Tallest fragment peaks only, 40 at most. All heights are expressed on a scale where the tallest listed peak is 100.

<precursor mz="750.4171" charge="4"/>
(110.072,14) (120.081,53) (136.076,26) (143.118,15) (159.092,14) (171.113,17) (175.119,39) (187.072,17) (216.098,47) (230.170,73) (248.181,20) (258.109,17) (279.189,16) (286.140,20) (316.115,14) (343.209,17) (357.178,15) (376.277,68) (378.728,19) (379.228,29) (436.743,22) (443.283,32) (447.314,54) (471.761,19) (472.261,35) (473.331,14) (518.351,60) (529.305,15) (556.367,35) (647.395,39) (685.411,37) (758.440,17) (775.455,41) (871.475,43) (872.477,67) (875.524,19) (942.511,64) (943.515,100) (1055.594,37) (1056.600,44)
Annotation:
* 376.28 = y(1)
* 447.31 = y(2)
* 518.35 = y(3)
* 647.40 = y(4)
* 775.46 = y(5)
* 443.28 = b(2)
* 556.37 = b(3)
* 685.41 = b(4)
* 871.48 = b(6)
* 942.51 = b(7)
* 1055.59 = b(8)
* 379.23 = y(5)-18^2
* 143.12 = internal LG-28
* 171.11 = internal LG
* 187.07 = internal AD
* 216.10 = internal SQ
* 258.11 = internal QE
* 286.14 = internal IDG
* 316.12 = internal EAD
* 357.18 = internal VQE
* 230.17 = tag ion
* 1056.60 = b(8) iso1
First choice: (tmt)-NVLEADALLGAIDGISQSQVQEAAK(tmt) [0.90]
Modified residues: a TMT 6/10/11-plex tag on the N-terminus and a TMT 6/10/11-plex tag on K25
Explained intensity: 61%
From protein: AT02348p (UQCR-C2, Q9VV75)
Position in protein: 391-415
Protein's organism: Drosophila melanogaster
Neutral mass: 2997.639 Da
Residues the ladder does not order: N1-V2, A5-D6, L9-V20

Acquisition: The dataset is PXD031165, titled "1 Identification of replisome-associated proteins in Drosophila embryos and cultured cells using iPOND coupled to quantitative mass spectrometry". Species: Drosophila melanogaster. Sample details: extract: iPOND streptavidin pull-down of EdU-labelled nascent chromatin; multiplexed conditions: EdU pulse and thymidine chase replicates. The digest was prepared with trypsin. The peptide ions were fragmented by HCD.